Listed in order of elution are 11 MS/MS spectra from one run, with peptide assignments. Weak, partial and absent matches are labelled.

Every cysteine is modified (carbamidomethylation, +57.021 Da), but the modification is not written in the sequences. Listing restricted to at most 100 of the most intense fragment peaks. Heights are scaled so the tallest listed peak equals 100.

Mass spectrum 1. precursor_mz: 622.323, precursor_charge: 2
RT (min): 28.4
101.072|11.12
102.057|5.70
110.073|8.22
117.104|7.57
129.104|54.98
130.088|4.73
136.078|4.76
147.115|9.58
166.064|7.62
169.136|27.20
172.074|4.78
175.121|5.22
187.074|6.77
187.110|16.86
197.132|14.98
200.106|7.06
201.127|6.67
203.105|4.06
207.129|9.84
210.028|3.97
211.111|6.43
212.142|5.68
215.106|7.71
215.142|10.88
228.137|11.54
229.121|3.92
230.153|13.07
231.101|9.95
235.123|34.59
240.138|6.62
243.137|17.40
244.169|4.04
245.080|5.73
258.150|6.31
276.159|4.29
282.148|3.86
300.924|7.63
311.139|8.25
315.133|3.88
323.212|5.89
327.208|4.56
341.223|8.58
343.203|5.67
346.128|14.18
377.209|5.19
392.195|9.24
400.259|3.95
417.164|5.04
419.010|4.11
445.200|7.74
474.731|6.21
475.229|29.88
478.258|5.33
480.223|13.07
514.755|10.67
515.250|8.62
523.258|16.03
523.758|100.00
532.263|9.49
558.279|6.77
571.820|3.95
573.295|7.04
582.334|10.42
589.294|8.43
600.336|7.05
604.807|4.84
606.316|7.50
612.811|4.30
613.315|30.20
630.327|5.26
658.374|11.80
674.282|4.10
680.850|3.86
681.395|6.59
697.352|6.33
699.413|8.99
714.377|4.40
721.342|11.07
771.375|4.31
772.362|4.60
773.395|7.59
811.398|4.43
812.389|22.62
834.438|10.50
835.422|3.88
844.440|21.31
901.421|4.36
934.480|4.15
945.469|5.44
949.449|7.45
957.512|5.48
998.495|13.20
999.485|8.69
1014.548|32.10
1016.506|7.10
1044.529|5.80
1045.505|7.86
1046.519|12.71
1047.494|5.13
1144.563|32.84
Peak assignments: 147.115 y1 +K, 276.159 y2 +E, 377.209 y3 +T, 478.258 y4 +T, 606.316 y5 +Q, 721.342 y6 +D, 834.438 y7 +L, 945.469 y8 +Q(-nh3), 1016.506 y9 +A, 1144.563 y10 +Q, 228.137 b2 +VQ, 129.104 y1-H2O, 130.088 y1-NH3, 258.150 y2-H2O, 589.294 y5-NH3, 998.495 y9-H2O, 999.485 y9-NH3, 211.111 b2-NH3, 282.148 b3-NH3, 392.195 b4-H2O, 613.315 p-H2O(2+), 101.072 Imm-Q, 102.057 Imm-E
Plausible peptides:
* VQAQ(-nh3)LDQTTEK	70%

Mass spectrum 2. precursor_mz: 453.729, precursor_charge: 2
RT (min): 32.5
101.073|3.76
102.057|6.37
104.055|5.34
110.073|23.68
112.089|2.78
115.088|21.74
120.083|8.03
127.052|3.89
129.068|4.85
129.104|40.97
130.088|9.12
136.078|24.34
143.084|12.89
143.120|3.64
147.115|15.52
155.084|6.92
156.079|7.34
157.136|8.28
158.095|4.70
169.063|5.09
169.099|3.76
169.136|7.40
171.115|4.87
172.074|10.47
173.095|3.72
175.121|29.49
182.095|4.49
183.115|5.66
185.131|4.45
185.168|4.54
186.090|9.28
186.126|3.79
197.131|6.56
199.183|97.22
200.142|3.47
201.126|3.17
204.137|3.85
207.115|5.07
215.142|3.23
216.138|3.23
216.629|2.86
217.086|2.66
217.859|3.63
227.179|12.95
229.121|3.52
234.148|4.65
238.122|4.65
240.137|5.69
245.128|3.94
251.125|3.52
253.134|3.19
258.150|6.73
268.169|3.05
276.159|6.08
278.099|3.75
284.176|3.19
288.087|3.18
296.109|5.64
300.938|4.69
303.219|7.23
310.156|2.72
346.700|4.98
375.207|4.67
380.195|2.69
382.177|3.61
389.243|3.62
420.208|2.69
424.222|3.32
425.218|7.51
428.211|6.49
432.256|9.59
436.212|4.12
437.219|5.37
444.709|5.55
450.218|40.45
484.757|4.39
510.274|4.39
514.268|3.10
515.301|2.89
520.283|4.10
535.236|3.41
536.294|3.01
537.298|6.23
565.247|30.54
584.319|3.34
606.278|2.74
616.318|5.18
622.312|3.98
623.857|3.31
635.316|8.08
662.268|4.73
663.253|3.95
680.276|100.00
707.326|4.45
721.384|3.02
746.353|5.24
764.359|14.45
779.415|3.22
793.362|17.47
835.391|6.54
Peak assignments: 175.121 y1 +R, 450.218 y4 +GMS, 565.247 y5 +N(deam), 680.276 y6 +D, 793.362 y7 +I, 227.179 b2 +LI, 158.095 y1-NH3, 245.128 y2-NH3, 662.268 y6-H2O, 663.253 y6-NH3, 199.183 a2, 288.087 DN(deam)G internal, 104.055 Imm-M, 112.089 Imm-R-NH3
Plausible peptides:
* LIDN(deam)GMSR	99%

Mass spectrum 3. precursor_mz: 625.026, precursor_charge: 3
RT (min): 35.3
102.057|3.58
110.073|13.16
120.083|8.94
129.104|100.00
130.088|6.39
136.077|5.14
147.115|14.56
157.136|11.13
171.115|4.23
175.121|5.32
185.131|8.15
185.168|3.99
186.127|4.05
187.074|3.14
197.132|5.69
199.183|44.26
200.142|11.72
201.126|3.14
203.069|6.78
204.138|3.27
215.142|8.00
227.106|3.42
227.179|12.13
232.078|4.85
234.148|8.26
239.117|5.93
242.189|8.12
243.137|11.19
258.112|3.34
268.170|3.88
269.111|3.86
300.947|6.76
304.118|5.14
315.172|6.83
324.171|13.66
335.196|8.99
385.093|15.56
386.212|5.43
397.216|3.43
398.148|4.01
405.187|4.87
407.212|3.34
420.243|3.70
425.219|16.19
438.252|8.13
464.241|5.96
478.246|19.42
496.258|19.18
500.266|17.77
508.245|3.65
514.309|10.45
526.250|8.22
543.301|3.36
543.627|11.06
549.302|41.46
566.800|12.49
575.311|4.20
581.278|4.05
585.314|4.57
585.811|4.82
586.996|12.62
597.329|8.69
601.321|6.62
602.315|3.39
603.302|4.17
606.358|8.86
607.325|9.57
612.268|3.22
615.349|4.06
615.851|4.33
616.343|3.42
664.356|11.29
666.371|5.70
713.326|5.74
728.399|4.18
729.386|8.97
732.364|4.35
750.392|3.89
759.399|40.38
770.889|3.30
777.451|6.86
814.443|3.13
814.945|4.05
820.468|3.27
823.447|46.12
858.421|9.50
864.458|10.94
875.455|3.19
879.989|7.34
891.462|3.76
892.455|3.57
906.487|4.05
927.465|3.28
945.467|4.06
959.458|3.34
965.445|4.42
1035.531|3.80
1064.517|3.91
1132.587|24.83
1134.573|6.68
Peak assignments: 147.115 y1 +K, 234.148 y2 +S, 335.196 y3 +T, 464.241 y4 +E, 664.356 y6 +SI, 777.451 y7 +L, 906.487 y8 +E, 1035.531 y9 +E, 1132.587 y10 +P, 566.800 y10(2+), 666.371 y12(2+) +AK, 759.399 y14(2+) +GE, 823.447 y15(2+) +K, 549.302 y15(3+), 879.989 y16(2+) +L, 586.996 y16(3+), 227.179 b2 +IL, 129.104 y1-H2O, 130.088 y1-NH3, 324.171 y6-NH3(2+), 750.392 y14-H2O(2+), 814.443 y15-H2O(2+), 199.183 a2, 258.112 GEA internal, 315.172 KGE internal, 386.212 KGEA internal, 102.057 Imm-E, 814.945 y15-H2O(2+) M+1
Plausible peptides:
* ILKGEAKPEELSIETSK selected as M+1	99%

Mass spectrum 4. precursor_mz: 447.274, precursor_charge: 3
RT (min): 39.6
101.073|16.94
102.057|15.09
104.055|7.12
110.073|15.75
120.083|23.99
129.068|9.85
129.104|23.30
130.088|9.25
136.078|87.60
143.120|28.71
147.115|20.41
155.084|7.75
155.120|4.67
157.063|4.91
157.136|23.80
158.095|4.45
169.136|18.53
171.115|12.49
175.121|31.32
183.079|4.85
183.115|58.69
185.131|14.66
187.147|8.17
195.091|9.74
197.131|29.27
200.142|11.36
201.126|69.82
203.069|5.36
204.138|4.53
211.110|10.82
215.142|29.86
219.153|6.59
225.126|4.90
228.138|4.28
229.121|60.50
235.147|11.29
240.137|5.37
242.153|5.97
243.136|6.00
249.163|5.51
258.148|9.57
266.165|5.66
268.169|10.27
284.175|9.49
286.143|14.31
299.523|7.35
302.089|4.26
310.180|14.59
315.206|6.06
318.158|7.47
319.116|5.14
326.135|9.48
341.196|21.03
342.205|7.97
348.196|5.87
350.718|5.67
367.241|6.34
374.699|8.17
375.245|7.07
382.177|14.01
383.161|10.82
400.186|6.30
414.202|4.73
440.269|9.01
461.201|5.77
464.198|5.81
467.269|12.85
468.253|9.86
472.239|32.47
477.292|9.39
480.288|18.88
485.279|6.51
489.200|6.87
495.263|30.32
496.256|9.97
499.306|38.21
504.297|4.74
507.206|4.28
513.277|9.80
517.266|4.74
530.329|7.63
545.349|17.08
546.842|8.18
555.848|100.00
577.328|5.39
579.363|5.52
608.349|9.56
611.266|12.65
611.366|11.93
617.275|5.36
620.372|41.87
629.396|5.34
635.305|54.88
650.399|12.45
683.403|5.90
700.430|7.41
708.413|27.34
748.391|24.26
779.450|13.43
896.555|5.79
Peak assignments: 175.121 y1 +R, 629.396 y6, 700.430 y7 +A, 350.718 y7(2+), 896.555 y9 +PV, 499.306 y10(2+) +T, 555.848 y11(2+) +L, 620.372 y12(2+) +E, 229.121 b2 +VE, 342.205 b3 +L, 158.095 y1-NH3, 683.403 y7-NH3, 440.269 y9-NH3(2+), 546.842 y11-H2O(2+), 611.366 y12-H2O(2+), 211.110 b2-H2O, 201.126 a2, 242.153 AVA internal, 268.169 PVA internal, 367.241 PVAV internal, 102.057 Imm-E
Plausible peptides:
* VELTPVAVAAGRR selected as M+1	99%

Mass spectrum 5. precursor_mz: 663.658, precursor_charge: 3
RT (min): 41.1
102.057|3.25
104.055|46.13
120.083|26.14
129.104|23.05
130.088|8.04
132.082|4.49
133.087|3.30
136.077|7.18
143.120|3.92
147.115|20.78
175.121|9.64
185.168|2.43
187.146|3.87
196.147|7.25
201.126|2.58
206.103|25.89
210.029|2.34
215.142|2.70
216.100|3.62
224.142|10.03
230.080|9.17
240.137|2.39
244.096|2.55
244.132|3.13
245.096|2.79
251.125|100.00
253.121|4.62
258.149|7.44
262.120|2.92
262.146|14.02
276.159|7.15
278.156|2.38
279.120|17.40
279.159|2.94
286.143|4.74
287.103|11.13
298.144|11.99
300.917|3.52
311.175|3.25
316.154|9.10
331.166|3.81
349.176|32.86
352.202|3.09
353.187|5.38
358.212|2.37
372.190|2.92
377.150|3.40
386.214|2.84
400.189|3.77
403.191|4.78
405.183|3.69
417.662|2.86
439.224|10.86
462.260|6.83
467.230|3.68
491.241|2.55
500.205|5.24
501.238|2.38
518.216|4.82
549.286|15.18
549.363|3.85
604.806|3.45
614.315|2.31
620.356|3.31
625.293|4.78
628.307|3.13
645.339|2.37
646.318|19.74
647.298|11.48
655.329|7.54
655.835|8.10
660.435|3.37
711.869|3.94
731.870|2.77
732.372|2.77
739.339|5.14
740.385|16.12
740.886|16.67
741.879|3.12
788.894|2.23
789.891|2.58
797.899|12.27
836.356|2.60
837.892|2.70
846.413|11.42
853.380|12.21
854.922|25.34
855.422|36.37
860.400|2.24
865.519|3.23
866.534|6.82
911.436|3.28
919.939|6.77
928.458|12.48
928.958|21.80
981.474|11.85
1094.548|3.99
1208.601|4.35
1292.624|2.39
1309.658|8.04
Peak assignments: 147.115 y1 +K, 276.159 y2 +E, 439.224 y3 +Y, 625.293 y5 +GE, 739.339 y6 +N, 853.380 y7 +N, 981.474 y8 +K, 491.241 y8(2+), 1094.548 y9 +L, 1208.601 y10 +N, 604.806 y10(2+), 1309.658 y11 +T, 655.329 y11(2+), 711.869 y12(2+) +L, 740.385 y13(2+) +G, 797.899 y14(2+) +D, 854.922 y15(2+) +N, 928.458 y16(2+) +F, 279.120 b2 +MF, 129.104 y1-H2O, 130.088 y1-NH3, 258.149 y2-H2O, 836.356 y7-NH3, 1292.624 y11-NH3, 646.318 y11-H2O(2+), 731.870 y13-NH3(2+), 788.894 y14-H2O(2+), 846.413 y15-NH3(2+), 919.939 y16-NH3(2+), 251.125 a2, 187.146 LT-CO internal, 215.142 LT internal, 216.100 TN internal, 230.080 ND internal, 262.120 FN internal, 286.143 DGL internal, 287.103 NDG internal, 377.150 FND internal, 400.189 NDGL internal, 102.057 Imm-E, 104.055 Imm-M, 120.083 Imm-F, 136.077 Imm-Y, 655.835 y11(2+) M+1, 732.372 y13-NH3(2+) M+1, 740.886 y13(2+) M+1, 855.422 y15(2+) M+1, 928.958 y16(2+) M+1
Plausible peptides:
* MFNDGLTNLKNNGEYEK selected as M+2	99%

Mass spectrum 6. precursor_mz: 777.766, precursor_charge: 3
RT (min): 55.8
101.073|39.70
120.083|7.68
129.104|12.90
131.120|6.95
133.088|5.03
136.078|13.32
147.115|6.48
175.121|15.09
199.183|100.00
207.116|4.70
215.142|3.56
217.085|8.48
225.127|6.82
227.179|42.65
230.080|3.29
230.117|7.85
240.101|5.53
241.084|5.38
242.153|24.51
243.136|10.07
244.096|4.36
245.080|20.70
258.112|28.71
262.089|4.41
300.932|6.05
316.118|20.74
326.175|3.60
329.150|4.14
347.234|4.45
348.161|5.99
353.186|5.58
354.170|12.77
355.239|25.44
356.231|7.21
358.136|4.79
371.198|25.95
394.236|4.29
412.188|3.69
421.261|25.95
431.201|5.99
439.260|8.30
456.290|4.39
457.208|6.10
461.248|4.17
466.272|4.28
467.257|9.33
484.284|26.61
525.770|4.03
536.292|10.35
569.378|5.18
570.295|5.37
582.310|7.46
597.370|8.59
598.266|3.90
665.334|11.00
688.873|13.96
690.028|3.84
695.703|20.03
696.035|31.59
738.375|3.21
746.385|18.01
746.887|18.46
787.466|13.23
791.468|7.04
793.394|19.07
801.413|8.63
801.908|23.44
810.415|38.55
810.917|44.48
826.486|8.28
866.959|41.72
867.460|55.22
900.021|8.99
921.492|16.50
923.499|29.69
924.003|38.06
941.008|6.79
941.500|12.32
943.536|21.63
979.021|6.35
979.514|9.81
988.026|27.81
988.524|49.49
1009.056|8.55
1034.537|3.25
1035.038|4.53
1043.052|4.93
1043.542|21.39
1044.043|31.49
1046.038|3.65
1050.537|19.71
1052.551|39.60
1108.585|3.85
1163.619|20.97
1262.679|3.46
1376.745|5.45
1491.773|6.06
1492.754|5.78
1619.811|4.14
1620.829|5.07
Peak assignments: 175.121 y1 +R, 421.261 y3 +FV, 536.292 y4 +D, 665.334 y5 +E, 793.394 y6 +Q, 921.492 y7 +K, 461.248 y7(2+), 1050.537 y8 +E, 525.770 y8(2+), 1163.619 y9 +I, 582.310 y9(2+), 1262.679 y10 +V, 1376.745 y11 +N, 688.873 y11(2+), 1491.773 y12 +D, 746.385 y12(2+), 1619.811 y13 +Q, 810.415 y13(2+), 866.959 y14(2+) +I, 923.499 y15(2+) +L, 988.026 y16(2+) +E, 1108.585 y18(2+) +LQ, 227.179 b2 +LL, 355.239 b3 +Q, 484.284 b4 +E, 597.370 b5 +L, 801.413 y13-H2O(2+), 801.908 y13-NH3(2+), 979.021 y16-H2O(2+), 979.514 y16-NH3(2+), 1043.052 y17-H2O(2+), 1043.542 y17-NH3(2+), 466.272 b4-H2O, 467.257 b4-NH3, 199.183 a2, 456.290 a4, 215.142 EL-CO internal, 217.085 ED-CO internal, 225.127 EL-H2O internal, 230.080 DN internal, 230.117 QE-CO internal, 240.101 QE-H2O internal, 242.153 LQ internal, 243.136 EL internal, 244.096 QD internal, 245.080 ED internal, 258.112 QE internal, 329.150 DNV internal, 353.186 LQE-H2O internal, 371.198 LQE internal, 457.208 QDNV internal, 101.073 Imm-Q, 120.083 Imm-F, 746.887 y12(2+) M+1, 810.917 y13(2+) M+1, 867.460 y14(2+) M+1, 924.003 y15(2+) M+1, 988.524 y16(2+) M+1, 1044.043 y17-NH3(2+) M+1
Plausible peptides:
* LLQELIQDNVIEKQEDFVR selected as M+2	99%

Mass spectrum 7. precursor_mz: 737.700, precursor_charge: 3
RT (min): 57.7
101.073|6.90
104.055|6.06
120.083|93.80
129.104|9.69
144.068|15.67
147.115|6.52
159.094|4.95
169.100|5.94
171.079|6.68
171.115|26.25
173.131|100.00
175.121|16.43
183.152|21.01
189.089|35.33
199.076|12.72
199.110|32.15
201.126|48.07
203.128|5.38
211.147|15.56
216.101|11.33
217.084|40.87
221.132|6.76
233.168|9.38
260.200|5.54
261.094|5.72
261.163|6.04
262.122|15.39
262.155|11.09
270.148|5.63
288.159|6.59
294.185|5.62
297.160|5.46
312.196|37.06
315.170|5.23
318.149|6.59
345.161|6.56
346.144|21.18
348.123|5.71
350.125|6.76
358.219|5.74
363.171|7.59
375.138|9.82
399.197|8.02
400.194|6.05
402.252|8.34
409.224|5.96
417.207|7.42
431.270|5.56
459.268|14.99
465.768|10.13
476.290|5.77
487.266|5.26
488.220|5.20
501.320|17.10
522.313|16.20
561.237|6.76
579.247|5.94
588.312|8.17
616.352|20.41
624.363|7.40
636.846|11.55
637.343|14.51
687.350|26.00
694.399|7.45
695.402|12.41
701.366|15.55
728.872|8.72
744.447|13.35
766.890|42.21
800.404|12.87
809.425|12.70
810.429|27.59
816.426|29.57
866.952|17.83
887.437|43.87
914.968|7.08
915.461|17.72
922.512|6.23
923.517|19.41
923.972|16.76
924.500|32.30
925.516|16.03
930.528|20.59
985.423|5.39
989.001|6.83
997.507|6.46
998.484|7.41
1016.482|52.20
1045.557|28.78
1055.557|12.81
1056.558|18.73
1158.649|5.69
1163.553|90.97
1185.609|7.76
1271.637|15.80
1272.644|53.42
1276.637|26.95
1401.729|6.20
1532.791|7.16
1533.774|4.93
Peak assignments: 175.121 y1 +R, 402.252 y3 +NI, 501.320 y4 +V, 616.352 y5 +D, 744.447 y6 +K, 930.528 y7 +W, 465.768 y7(2+), 1045.557 y8 +D, 1158.649 y9 +I, 636.846 y10(2+) +N, 1401.729 y11 +E, 701.366 y11(2+), 766.890 y12(2+) +M, 816.426 y13(2+) +V, 866.952 y14(2+) +T, 923.972 y15(2+) +N, 997.507 y16(2+) +F, 217.084 b2 +DT, 579.247 b5 +FNT, 914.968 y15-H2O(2+), 915.461 y15-NH3(2+), 989.001 y16-NH3(2+), 199.076 b2-H2O, 346.144 b3-H2O, 561.237 b5-H2O, 189.089 a2, 297.160 NTV-H2O internal, 315.170 NTV internal, 345.161 TFN-H2O internal, 363.171 TFN internal, 375.138 MEN internal, 104.055 Imm-M, 120.083 Imm-F, 159.094 Imm-W, 637.343 y10(2+) M+1
Plausible peptides:
* DTFNTVMENIDWKDVNIR selected as M+1	99%

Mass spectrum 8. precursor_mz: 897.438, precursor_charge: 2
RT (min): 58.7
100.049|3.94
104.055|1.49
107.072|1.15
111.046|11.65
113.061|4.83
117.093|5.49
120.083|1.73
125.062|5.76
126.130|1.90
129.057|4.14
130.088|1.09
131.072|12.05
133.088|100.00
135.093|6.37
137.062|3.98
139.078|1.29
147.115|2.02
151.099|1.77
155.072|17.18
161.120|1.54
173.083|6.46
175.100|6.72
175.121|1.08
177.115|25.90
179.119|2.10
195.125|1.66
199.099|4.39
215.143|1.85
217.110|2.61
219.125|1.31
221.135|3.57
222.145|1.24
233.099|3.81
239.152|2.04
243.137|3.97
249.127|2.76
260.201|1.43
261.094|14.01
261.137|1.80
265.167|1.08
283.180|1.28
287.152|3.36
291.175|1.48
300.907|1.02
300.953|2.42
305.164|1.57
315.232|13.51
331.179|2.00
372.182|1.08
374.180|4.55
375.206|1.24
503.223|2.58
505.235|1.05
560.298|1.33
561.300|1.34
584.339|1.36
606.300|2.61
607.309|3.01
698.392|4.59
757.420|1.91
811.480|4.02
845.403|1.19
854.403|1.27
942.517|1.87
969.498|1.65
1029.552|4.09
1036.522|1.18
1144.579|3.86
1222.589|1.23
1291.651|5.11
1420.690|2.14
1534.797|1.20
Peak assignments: 147.115 y1 +K, 260.201 y2 +I, 698.392 y7, 811.480 y8 +I, 942.517 y9 +M, 1029.552 y10 +S, 1144.579 y11 +D, 1291.651 y12 +F, 1420.690 y13 +E, 261.094 b2 +ME, 374.180 b3 +L, 503.223 b4 +E, 130.088 y1-NH3, 233.099 a2, 104.055 Imm-M, 120.083 Imm-F
Plausible peptides:
* MELEFDSMINN(-nh3)GAVIK	50%
* MELEFDSMIN(-nh3)NGAVIK	20%
Localization is not certain.

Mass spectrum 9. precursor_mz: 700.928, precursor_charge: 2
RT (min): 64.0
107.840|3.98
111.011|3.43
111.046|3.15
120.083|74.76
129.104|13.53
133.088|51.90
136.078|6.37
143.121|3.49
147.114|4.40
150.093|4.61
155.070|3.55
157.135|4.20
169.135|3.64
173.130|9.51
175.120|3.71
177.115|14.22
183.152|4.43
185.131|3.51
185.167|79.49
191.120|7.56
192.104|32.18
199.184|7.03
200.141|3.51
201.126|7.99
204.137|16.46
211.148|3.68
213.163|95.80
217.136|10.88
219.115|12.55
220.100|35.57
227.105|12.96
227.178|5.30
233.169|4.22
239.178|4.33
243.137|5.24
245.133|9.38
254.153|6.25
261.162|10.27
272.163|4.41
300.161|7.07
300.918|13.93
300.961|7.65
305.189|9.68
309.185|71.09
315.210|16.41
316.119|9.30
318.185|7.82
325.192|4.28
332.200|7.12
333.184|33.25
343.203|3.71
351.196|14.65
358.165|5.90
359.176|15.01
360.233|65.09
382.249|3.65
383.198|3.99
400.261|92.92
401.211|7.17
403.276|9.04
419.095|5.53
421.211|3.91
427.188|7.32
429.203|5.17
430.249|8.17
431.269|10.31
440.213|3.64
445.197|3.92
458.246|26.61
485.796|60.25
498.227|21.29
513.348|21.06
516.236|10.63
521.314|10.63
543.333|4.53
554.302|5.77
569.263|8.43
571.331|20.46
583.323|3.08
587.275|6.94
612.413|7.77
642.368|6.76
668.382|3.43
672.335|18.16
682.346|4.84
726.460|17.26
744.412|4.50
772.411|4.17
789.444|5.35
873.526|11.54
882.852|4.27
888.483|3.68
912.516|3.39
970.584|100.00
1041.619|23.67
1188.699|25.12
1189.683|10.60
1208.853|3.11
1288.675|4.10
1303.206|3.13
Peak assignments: 147.114 y1 +K, 204.137 y2 +G, 400.261 y4 +PV, 513.348 y5 +L, 612.413 y6 +V, 726.460 y7 +N, 873.526 y8 +F, 970.584 y9 +P, 485.796 y9(2+), 1041.619 y10 +A, 521.314 y10(2+), 1188.699 y11 +F, 213.163 b2 +VL, 360.233 b3 +F, 431.269 b4 +A, 789.444 b7 +PFN, 129.104 y1-H2O, 382.249 y4-H2O, 772.411 b7-NH3, 185.167 a2, 403.276 a4, 183.152 LP-CO internal, 191.120 FA-CO internal, 211.148 LP internal, 217.136 PF-CO internal, 219.115 FA internal, 233.169 LF-CO internal, 245.133 PF internal, 254.153 PVG internal, 261.162 LF internal, 332.200 LFA internal, 359.176 PFN internal, 458.246 PFNV internal, 571.331 PFNVL internal, 668.382 PFNVLP internal, 120.083 Imm-F
Plausible peptides:
* VLFAPFNVLPVGK	99%

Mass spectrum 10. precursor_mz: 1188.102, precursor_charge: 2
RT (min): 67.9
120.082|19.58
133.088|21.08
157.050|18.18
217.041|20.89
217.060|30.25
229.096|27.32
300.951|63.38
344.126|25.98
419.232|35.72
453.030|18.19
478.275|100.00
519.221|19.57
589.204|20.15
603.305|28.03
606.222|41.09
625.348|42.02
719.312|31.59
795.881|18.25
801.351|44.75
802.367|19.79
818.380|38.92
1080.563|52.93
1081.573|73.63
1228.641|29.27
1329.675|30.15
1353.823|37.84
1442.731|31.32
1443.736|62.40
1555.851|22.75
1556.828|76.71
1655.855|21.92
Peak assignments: 478.275 y4, 625.348 y5 +F, 1080.563 y9, 1443.736 y12 +N(deam)TF, 1556.828 y13 +I, 1655.855 y14 +V, 229.096 b2 +NN, 344.126 b3 +D, 606.222 b5 +FD, 719.312 b6 +L, 818.380 b7 +V, 589.204 b5-NH3, 801.351 b7-NH3, 603.305 PMQVF internal, 120.082 Imm-F, 1081.573 y9 M+1
Plausible peptides:
* NNDFDLVIN(deam)TFPMQVFPAYK selected as M+1	50%
* NNDFDLVINTFPMQVFPAYK selected as M+2	25%
* NNDFDLVINTFPMQ(deam)VFPAYK selected as M+1	10%
The 1 Da shift has two readings: isotope or deamidation.

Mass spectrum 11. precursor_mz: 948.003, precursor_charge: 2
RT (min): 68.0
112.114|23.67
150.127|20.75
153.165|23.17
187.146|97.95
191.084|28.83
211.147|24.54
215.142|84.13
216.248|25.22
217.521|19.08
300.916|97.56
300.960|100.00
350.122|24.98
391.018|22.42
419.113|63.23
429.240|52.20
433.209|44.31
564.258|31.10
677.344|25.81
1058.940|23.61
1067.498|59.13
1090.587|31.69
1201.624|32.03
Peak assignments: 429.240 y4, 1090.587 y10, 215.142 b2 +TI, 433.209 b3 +W(diox), 564.258 b4 +M, 677.344 b5 +L, 1201.624 y11-NH3, 187.146 a2, 211.147 PL internal, 350.122 W(diox)M internal
Plausible peptides:
* TIW(diox)MLQAFLDKSPLAE	40%

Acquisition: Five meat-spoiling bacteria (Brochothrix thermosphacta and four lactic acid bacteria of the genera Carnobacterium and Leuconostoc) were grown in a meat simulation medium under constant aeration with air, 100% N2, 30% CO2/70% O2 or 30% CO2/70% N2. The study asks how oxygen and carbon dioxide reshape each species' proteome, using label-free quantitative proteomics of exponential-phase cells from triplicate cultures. Recorded for this sample: material: bacterial cells; medium: meat simulation medium; time: exponential growth phase. Proteins were proteolysed with trypsin. Mass spectrometer: Q Exactive HF-X. Fragmentation method: HCD.